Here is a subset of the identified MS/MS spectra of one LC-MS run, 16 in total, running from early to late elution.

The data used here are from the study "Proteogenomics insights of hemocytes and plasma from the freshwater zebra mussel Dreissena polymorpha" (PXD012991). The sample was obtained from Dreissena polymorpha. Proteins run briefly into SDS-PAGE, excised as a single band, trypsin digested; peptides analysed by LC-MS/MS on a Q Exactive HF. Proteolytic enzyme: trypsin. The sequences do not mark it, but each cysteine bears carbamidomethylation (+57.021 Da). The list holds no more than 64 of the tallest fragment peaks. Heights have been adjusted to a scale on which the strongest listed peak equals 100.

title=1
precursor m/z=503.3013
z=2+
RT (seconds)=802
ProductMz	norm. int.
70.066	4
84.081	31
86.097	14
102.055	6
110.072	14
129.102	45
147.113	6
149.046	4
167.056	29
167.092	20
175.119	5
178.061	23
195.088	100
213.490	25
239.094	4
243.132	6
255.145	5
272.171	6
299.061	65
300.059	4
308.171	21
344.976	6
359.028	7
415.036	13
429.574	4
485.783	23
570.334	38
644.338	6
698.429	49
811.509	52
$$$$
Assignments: y1 +R at 175.119; y2 +P at 272.171; y5 +GQI at 570.334; y6 +K at 698.429; y7 +L at 811.509; b2 +GH at 195.088; b3 +L at 308.171; y2-17 at 255.145; a2 at 167.092; P immonium at 70.066; K-17 immonium at 84.081; L/I immonium at 86.097; H immonium at 110.072
Peptide candidates:
1. GHLKGQIPR, 99%

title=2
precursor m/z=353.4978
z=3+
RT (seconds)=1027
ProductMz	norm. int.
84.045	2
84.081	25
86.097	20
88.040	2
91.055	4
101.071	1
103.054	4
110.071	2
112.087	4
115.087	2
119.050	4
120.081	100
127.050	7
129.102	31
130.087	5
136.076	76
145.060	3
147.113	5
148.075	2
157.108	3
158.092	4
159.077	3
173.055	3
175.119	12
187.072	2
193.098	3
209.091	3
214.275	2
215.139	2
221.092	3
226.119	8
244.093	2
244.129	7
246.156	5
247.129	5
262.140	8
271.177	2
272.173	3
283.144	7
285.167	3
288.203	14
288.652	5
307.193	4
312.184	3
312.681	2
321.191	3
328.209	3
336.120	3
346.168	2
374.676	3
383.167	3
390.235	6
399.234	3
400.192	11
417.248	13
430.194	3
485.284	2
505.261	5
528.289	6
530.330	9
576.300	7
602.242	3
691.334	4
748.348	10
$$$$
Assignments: y1 +K at 147.113; y2 +D at 262.140; y3 +K at 390.235; y4 +D at 505.261; y5 +A at 576.300; y5(2+) at 288.652; y6 +D at 691.334; y6(2+) at 346.168; y7 +G at 748.348; y7(2+) at 374.676; y1-18 at 129.102; y1-17 at 130.087; y2-18 at 244.129; a2 at 283.144; internal GD-28 at 145.060; internal DA-28 at 159.077; internal GD at 173.055; internal DA at 187.072; internal YG-28 at 193.098; internal YG at 221.092; internal GDA at 244.093; internal YGD at 336.120; internal DADK at 430.194; K-17 immonium at 84.081; D immonium at 88.040; F immonium at 120.081; Y immonium at 136.076
Peptide candidates:
1. FYGDADKDK, 99%

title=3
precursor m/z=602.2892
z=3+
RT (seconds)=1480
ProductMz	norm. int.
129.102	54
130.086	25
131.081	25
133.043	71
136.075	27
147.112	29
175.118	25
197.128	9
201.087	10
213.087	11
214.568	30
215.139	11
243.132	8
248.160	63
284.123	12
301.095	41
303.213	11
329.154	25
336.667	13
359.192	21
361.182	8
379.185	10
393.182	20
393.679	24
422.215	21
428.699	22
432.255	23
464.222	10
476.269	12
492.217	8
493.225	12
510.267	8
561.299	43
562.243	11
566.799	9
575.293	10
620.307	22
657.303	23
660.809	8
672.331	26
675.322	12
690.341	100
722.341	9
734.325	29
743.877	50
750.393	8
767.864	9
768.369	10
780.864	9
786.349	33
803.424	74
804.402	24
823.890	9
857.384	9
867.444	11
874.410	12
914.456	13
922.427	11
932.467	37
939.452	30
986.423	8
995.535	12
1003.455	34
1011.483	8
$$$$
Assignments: y1 +K at 147.112; y2 +T at 248.160; y4 +VE at 476.269; y7 +DYI at 867.444; y8 +K at 995.535; y9(2+) +H at 566.799; y13(2+) at 743.877; y14(2+) +C at 823.890; y1-18 at 129.102; y1-17 at 130.086; y3-18 at 359.192; b3-18 at 301.095; a2 at 131.081; internal PDA at 284.123; internal PDAAH at 492.217; C(cam) immonium at 133.043; Y immonium at 136.075
Peptide candidates:
1. ASCPDAAHKDYIVETK, 99%

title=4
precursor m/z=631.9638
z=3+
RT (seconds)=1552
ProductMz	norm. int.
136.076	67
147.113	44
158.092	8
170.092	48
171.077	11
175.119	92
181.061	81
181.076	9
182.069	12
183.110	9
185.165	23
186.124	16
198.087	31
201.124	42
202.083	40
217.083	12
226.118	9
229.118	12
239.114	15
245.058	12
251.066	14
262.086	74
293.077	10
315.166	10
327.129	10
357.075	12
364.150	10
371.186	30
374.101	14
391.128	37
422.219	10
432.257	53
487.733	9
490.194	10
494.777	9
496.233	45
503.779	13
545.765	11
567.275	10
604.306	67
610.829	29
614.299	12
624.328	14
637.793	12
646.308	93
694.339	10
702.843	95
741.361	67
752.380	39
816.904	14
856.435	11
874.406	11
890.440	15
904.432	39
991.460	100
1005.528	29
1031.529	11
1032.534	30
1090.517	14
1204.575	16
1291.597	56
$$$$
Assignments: y1 +R at 175.119; y3 +KE at 432.257; y5 +GD at 604.306; y6 +H at 741.361; y6(2+) at 371.186; y7 +Y at 904.432; y8 +S at 991.460; y8(2+) at 496.233; y9 +V at 1090.517; y9(2+) at 545.765; y10 +N at 1204.575; y11 +S at 1291.597; y11(2+) at 646.308; y12(2+) +I at 702.843; y13(2+) +V at 752.380; y14(2+) +E at 816.904; b2 +NM[Oxidation] at 262.086; b3 +E at 391.128; b4 +V at 490.194; y1-17 at 158.092; y11-17(2+) at 637.793; y12-17(2+) at 694.339; b2-64 at 198.087; b2-17 at 245.058; b3-64 at 327.129; b3-17 at 374.101; internal IS at 201.124; internal SN at 202.083; internal EV at 229.118; internal ISN at 315.166; Y immonium at 136.076
Peptide candidates:
1. NM[Oxidation]EVISNVSYHGDKER, 99%

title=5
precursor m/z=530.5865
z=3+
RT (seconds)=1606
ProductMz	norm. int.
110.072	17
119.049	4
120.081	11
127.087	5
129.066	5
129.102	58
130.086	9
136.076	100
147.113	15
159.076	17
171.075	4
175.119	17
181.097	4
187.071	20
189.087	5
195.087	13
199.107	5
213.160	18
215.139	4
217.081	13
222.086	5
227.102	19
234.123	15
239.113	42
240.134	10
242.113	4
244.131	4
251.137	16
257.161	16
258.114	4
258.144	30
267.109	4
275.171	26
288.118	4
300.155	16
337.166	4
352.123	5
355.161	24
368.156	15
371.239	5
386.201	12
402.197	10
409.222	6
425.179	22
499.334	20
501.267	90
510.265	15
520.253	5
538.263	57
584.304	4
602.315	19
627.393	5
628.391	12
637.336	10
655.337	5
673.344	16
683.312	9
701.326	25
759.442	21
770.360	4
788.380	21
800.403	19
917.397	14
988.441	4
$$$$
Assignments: y1 +K at 147.113; y2 +Q at 275.171; y4 +PE at 501.267; y4(2+) at 251.137; y5 +T at 602.315; y7 +DA at 788.380; b2 +TH at 239.113; b3 +E at 368.156; b4 +G at 425.179; b5 +L at 538.263; b6 +Y at 701.326; b8 +TD at 917.397; b9 +A at 988.441; y1-18 at 129.102; y1-17 at 130.086; y2-18 at 257.161; y2-17 at 258.144; y3-18 at 386.201; y5-18 at 584.304; y6-18 at 655.337; y7-18 at 770.360; b5-18 at 520.253; b6-18 at 683.312; a5 at 510.265; internal EG-28 at 159.076; internal TP-18 at 181.097; internal EG at 187.071; internal TD-28 at 189.087; internal TP at 199.107; internal TD at 217.081; internal PE at 227.102; internal HE at 267.109; internal TDA at 288.118; internal EGL at 300.155; internal PEQ at 355.161; H immonium at 110.072; Y immonium at 136.076
Peptide candidates:
1. THEGLYTDATPEQK, 99%

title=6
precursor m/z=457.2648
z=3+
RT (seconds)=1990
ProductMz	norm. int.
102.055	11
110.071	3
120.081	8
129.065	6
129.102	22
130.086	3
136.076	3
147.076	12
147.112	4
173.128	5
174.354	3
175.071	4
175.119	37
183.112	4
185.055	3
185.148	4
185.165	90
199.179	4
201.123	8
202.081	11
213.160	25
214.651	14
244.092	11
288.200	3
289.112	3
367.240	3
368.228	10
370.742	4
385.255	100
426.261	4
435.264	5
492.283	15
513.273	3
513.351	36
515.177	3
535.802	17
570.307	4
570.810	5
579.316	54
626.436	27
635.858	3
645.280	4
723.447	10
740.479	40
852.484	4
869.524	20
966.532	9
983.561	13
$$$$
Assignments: y1 +R at 175.119; y2 +L at 288.200; y3 +P at 385.255; y4 +K at 513.351; y5 +L at 626.436; y6 +N at 740.479; y6(2+) at 370.742; y7 +E at 869.524; y7(2+) at 435.264; y8 +N at 983.561; y8(2+) at 492.283; y9(2+) +S at 535.802; y10(2+) +S at 579.316; y11(2+) +L at 635.858; b2 +VL at 213.160; y3-17 at 368.228; y6-17 at 723.447; y7-18(2+) at 426.261; y8-17 at 966.532; y10-18(2+) at 570.307; y10-17(2+) at 570.810; a2 at 185.165; internal SS-28 at 147.076; internal LS-28 at 173.128; internal SS at 175.071; internal LS-18 at 183.112; internal LS at 201.123; internal SN at 202.081; internal NE at 244.092; internal SSN at 289.112; E immonium at 102.055
Peptide candidates:
1. VLSSNENLKPLR, 99%

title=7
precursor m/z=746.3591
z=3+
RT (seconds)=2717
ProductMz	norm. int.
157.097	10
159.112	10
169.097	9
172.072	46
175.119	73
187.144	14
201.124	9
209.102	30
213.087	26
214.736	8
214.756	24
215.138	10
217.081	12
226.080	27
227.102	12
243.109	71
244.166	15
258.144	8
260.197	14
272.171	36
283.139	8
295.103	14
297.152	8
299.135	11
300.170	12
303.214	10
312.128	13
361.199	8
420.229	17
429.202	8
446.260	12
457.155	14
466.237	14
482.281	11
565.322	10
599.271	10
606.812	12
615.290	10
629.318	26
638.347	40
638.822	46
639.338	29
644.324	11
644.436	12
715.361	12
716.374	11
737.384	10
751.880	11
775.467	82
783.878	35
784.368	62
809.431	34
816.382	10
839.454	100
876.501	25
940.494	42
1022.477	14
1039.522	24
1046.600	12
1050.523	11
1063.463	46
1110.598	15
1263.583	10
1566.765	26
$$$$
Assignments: y1 +R at 175.119; y4 +HAV at 482.281; y5 +M[Oxidation] at 629.318; y7 +PI at 839.454; y7(2+) at 420.229; y8 +T at 940.494; y10 +GL at 1110.598; y14 at 1566.765; y14(2+) at 783.878; b2 +NG at 172.072; b3 +A at 243.109; b5 +SV at 429.202; y5-64 at 565.322; y8-64 at 876.501; y10-64 at 1046.600; y14-64(2+) at 751.880; b3-17 at 226.080; b4-18 at 312.128; internal ASV at 258.144; internal PDED at 457.155
Peptide candidates:
1. NGASVNQPDEDGLTPIM[Oxidation]HAVR, 99%

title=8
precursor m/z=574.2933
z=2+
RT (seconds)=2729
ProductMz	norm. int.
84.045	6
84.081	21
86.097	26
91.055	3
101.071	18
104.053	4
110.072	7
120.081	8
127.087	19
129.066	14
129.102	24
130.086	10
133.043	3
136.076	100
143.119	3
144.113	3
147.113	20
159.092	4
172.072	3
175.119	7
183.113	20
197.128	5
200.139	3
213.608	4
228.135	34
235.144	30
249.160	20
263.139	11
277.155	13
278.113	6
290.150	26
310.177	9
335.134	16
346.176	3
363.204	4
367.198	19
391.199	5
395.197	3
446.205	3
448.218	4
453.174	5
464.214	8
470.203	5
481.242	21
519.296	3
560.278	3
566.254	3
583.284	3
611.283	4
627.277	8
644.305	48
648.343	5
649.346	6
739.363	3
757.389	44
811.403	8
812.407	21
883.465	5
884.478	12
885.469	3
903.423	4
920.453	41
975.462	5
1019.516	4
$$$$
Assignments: y1 +K at 147.113; y2 +Y at 310.177; y3 +G at 367.198; y4 +N at 481.242; y5 +Y at 644.305; y6 +I at 757.389; y7 +Y at 920.453; y8 +V at 1019.516; b2 +GA at 129.066; b3 +V at 228.135; b4 +Y at 391.199; y1-18 at 129.102; y1-17 at 130.086; y4-17 at 464.214; y5-17 at 627.277; y7-17 at 903.423; a2 at 101.071; a3 at 200.139; a4 at 363.204; internal NG at 172.072; internal VY-28 at 235.144; internal YI-28 at 249.160; internal VY at 263.139; internal YI at 277.155; internal YN at 278.113; internal YNG at 335.134; internal IYNG at 448.218; K-17 immonium at 84.081; L/I immonium at 86.097; Y immonium at 136.076
Peptide candidates:
1. GAVYIYNGYK, 99%

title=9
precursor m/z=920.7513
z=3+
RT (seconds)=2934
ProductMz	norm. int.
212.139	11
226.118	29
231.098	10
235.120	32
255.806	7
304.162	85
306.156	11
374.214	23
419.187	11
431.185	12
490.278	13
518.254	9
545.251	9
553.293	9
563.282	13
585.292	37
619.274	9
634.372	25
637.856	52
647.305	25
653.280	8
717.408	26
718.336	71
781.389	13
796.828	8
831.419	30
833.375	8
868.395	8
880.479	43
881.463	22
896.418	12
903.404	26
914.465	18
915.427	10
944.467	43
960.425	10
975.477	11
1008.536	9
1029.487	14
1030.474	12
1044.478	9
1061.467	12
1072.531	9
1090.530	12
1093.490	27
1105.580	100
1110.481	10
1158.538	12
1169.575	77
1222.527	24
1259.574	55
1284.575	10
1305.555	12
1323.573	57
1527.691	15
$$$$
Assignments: y3 +AQR at 374.214; y5 +FL at 634.372; y6 +M[Oxidation] at 781.389; y7 +Y at 944.467; y8 +Q at 1072.531; y9 +P at 1169.575; y9(2+) at 585.292; b7(2+) at 431.185; b8 +V at 960.425; b9 +T at 1061.467; y6-64 at 717.408; y9-64 at 1105.580; y9-64(2+) at 553.293; b2-64 at 212.139; b22-18(2+) at 1284.575
Peptide candidates:
1. M[Oxidation]KEFGDHVTEGQTDPQYM[Oxidation]FLAQR, 90%

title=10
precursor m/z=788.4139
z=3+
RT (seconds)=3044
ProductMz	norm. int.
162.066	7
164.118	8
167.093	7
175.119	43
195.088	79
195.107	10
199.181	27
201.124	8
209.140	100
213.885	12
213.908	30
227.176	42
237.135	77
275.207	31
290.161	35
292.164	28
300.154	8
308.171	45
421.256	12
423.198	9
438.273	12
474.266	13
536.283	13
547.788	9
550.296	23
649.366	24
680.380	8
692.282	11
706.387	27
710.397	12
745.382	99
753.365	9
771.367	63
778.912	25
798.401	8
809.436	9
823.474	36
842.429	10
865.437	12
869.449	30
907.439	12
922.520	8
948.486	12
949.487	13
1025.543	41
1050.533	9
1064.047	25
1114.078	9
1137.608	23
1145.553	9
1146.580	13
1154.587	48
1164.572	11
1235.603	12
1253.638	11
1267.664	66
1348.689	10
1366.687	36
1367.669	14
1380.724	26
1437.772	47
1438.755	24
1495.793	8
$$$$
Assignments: y2 +KK at 275.207; y3 +Y at 438.273; y6 +EEL at 809.436; y7 +L at 922.520; y9 +SQ at 1137.608; y11 +ND at 1366.687; y18(2+) at 1064.047; b2 +HV at 237.135; b4 +GE at 423.198; b5 +L at 536.283; b6 +L at 649.366; b7 +G at 706.387; b8 +Y at 869.449; b15(2+) at 842.429; y10-17 at 1235.603; y11-18 at 1348.689; b10-17(2+) at 547.788; a2 at 209.140; internal GEL at 300.154
Peptide candidates:
1. HVGELLGYKNDSQLEELYKK, 99%
Probable co-eluting peptide: HGLLESDIHVLGER, 2+, precursor 787.92. Ions: y1 at 175.119; b2 at 195.088; b3 at 308.171; b4 at 421.256; y4 at 474.266; b5 at 550.296; y6 at 710.397; y7 at 823.474; b8 at 865.437; y9 at 1025.543; y11 at 1267.664; y13 at 1437.772

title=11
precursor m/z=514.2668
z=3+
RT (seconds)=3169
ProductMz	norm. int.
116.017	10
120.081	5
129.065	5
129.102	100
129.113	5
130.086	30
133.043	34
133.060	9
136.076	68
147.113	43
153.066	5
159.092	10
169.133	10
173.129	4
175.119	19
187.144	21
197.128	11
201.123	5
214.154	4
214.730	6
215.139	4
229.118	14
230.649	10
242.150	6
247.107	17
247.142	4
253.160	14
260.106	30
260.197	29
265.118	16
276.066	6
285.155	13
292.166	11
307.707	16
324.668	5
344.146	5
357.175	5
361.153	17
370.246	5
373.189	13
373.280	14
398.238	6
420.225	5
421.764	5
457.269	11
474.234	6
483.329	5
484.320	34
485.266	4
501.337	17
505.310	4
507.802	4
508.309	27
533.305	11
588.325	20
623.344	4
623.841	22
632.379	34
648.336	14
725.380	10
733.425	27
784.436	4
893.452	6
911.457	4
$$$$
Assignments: y1 +K at 147.113; y2 +L at 260.197; y3 +I at 373.280; y3(2+) at 187.144; y4 +Q at 501.337; y5 +M at 632.379; y6 +T at 733.425; y7 +C at 893.452; b2 +YK at 292.166; b4 +GA at 420.225; b5 +I at 533.305; b6 +D at 648.336; b6(2+) at 324.668; y1-18 at 129.102; y1-17 at 130.086; y4-18 at 483.329; y4-17 at 484.320; a5 at 505.310; internal GAI at 242.150; internal GAID at 357.175; internal TMQ at 361.153; internal KGAI at 370.246; internal MQI at 373.189; internal TMQI at 474.234; C(cam) immonium at 133.043; Y immonium at 136.076
Peptide candidates:
1. YKGAIDCTMQILK, 99%

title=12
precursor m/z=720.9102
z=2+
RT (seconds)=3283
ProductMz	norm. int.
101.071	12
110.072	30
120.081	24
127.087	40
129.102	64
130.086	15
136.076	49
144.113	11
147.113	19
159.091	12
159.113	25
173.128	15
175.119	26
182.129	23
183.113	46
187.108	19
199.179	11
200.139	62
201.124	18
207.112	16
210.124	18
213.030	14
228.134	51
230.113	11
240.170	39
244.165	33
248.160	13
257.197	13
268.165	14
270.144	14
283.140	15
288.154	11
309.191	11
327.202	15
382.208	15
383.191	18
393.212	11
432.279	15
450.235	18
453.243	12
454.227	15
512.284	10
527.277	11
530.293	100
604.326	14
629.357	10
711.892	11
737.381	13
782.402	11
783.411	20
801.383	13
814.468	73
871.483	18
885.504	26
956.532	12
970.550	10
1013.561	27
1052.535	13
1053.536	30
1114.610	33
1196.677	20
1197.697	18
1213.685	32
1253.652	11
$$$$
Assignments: y1 +K at 147.113; y2 +T at 248.160; y4 +AL at 432.279; y6 +GD at 604.326; y8 +PL at 814.468; y9 +A at 885.504; y10 +A at 956.532; y11 +G at 1013.561; y12 +T at 1114.610; y13 +V at 1213.685; b2 +QV at 228.134; b3 +V at 327.202; y1-18 at 129.102; y1-17 at 130.086; b2-18 at 210.124; b3-18 at 309.191; a1 at 101.071; a2 at 200.139; precursor-18(2+) at 711.892; internal TGA at 230.113; internal PLG at 268.165; internal PLGD at 383.191; internal PLGDA at 454.227
Peptide candidates:
1. QVVTGAAPLGDALTK, 99%

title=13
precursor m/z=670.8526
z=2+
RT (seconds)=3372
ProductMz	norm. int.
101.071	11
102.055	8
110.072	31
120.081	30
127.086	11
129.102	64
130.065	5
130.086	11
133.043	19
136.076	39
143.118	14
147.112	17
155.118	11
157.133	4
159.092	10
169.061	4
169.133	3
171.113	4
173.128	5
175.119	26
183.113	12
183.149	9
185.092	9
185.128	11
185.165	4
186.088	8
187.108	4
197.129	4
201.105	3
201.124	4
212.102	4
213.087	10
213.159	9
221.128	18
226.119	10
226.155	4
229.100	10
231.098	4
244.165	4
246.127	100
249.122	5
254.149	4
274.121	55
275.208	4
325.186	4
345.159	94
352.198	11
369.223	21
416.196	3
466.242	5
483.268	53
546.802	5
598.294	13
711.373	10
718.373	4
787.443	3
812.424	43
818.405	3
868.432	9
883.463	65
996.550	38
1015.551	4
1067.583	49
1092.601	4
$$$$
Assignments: y1 +R at 175.119; y3 +PP at 369.223; y4 +N at 483.268; y5 +D at 598.294; y6 +I at 711.373; y7 +T at 812.424; y8 +A at 883.463; y9 +L at 996.550; y10 +A at 1067.583; b2 +CL at 274.121; b3 +A at 345.159; y3-17 at 352.198; y4-17 at 466.242; a1 at 133.043; a2 at 246.127; internal LA-28 at 157.133; internal LA at 185.128; internal NP at 212.102
Peptide candidates:
1. CLALATIDNPPR, 99%

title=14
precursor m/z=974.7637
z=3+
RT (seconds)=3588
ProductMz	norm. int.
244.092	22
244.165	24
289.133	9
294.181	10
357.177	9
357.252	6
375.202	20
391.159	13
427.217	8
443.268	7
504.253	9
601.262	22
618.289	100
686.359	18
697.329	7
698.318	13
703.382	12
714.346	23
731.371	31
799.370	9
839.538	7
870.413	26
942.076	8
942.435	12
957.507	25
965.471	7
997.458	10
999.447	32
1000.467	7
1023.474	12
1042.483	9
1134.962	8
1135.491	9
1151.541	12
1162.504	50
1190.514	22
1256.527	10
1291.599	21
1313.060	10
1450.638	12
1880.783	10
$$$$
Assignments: y5 at 698.318; y6 +T at 799.370; y7 +A at 870.413; y8 +E at 999.447; y9 +Y at 1162.504; y11 +CK at 1450.638; y15 at 1880.783; y16(2+) +I at 997.458; y18(2+) +CD at 1134.962; y20(2+) +DQ at 1256.527; y21(2+) +I at 1313.060; b9 at 1042.483; y19-17(2+) at 1190.514; internal IDQ at 357.177; internal PTID at 427.217
Peptide candidates:
1. VPTIDQCDISDEVCKYEATEQHER, 90%

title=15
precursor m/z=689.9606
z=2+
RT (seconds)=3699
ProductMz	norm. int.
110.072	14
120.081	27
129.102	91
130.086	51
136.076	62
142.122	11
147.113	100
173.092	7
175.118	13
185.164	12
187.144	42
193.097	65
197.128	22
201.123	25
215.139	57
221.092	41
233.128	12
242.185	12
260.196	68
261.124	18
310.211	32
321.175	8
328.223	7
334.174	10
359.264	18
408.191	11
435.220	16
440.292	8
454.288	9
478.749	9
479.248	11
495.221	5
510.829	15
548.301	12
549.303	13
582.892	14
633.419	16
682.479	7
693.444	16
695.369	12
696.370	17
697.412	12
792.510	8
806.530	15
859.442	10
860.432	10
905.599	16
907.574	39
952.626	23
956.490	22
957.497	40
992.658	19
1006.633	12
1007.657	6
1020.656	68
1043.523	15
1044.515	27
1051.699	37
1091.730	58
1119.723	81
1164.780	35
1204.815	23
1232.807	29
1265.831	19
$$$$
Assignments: y1 +K at 147.113; y2 +L at 260.196; y3 +V at 359.264; y6 +PLL at 682.479; y8 +NR at 952.626; y9 +V at 1051.699; y10 +I at 1164.780; y10(2+) at 582.892; y11 +T at 1265.831; y11(2+) at 633.419; b2 +IT at 215.139; b3 +I at 328.223; b8 at 907.574; b8(2+) at 454.288; b9 +L at 1020.656; b9(2+) at 510.829; b10 +V at 1119.723; b11 +L at 1232.807; y1-18 at 129.102; y1-17 at 130.086; y2-18 at 242.185; b2-18 at 197.128; b3-18 at 310.211; a2 at 187.144; a9 at 992.658; a10 at 1091.730; a11 at 1204.815
Peptide candidates:
1. ITIVNRPLLVLK, 99%

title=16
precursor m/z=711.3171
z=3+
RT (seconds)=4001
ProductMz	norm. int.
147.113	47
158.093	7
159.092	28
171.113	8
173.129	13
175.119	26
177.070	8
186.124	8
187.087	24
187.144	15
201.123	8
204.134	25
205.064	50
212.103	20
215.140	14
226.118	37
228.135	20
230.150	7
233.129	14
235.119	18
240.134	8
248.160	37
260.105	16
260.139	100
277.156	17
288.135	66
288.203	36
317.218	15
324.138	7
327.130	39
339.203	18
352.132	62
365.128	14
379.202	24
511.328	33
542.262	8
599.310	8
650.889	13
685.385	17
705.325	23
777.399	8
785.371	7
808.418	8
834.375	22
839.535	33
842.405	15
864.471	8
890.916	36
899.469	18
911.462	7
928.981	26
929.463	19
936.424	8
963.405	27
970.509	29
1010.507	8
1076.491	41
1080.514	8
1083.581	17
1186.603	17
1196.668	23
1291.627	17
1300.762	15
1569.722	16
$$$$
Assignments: y1 +K at 147.113; y2 +T at 248.160; y3 +M at 379.202; y4 +Y at 542.262; y5 +Y at 705.325; y6 +E at 834.375; y7 +E at 963.405; y8 +L at 1076.491; y10 +SK at 1291.627; y12 +DY at 1569.722; y12(2+) at 785.371; y14(2+) +PN at 890.916; b2 +M[Oxidation]G at 205.064; b3 +F at 352.132; y2-18 at 230.150; y9-18 at 1186.603; b3-64 at 288.135; a2 at 177.070; a3 at 324.138; internal PND at 327.130
Peptide candidates:
1. M[Oxidation]GFPNDYSKLEEYYMTK, 99%